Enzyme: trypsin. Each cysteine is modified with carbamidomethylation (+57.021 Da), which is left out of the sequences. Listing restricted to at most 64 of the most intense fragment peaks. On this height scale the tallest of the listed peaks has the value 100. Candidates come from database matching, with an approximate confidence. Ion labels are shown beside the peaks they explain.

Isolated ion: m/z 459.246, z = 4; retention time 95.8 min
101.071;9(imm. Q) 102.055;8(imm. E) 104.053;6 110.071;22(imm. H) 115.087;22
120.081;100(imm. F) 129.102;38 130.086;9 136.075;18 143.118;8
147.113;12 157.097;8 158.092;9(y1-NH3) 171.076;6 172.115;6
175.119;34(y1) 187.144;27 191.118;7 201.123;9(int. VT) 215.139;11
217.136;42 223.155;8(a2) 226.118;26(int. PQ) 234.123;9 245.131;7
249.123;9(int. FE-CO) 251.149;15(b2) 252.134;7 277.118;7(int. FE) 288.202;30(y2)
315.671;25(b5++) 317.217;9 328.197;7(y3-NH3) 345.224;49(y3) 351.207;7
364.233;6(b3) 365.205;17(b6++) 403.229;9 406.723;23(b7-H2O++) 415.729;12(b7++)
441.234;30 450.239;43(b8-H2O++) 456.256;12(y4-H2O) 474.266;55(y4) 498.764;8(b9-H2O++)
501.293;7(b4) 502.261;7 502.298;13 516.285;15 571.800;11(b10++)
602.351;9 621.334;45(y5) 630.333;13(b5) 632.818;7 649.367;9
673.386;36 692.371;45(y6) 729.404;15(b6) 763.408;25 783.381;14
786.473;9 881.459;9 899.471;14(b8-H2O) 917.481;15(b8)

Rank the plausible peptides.
#1 HLIHEVTSPQAFEGLR, 0.99